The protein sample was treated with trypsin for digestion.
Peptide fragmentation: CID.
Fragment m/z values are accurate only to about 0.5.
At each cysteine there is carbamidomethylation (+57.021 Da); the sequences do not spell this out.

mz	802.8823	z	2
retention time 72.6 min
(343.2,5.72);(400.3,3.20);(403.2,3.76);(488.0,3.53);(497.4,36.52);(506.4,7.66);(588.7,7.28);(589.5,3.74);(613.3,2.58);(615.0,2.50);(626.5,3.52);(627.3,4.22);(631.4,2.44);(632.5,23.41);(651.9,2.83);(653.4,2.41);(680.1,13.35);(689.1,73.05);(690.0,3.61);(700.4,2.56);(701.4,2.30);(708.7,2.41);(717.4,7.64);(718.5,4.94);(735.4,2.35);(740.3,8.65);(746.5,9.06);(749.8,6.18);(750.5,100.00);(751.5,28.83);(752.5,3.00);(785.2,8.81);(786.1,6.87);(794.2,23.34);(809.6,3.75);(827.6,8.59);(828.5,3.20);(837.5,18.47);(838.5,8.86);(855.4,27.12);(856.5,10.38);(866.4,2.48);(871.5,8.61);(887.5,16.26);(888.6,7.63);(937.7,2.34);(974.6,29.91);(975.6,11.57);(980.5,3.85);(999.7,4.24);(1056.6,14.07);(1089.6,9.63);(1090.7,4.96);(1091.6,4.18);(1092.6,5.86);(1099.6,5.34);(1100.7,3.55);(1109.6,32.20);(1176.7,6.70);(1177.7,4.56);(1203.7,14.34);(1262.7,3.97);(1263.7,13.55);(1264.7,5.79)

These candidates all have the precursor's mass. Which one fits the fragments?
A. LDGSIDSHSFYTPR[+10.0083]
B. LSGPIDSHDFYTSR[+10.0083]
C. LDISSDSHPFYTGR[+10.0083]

Answer C: LDISSDSHPFYTGR[+10.0083]. Matched b and y ions by option: 2 for A, 1 for B and 19 for C.

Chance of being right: 99%
Annotated peaks:
  750.5 y6
  689.1 y12²⁺
  974.6 y8
  751.5 y6+i
  855.4 b8
  632.5 y11²⁺
  794.2 parent-H2O²⁺
  837.5 b8-H2O
  887.5 y7
  1263.7 y11
  680.1 y12-H2O²⁺
  975.6 y8+i
  856.5 b8+i
  1089.6 y9
  746.5 y13²⁺
  838.5 b8-H2O+i
  827.6 a8
  506.4 y4
  888.6 y7+i
  1176.7 y10
  1264.7 y11+i
  343.2 y3
  1099.6 b10
  1090.7 y9+i
  1177.7 y10+i
  1262.7 b11
  1100.7 b10+i
  488.0 y8²⁺
  700.4 b7-H2O
  631.4 b6
  653.4 y5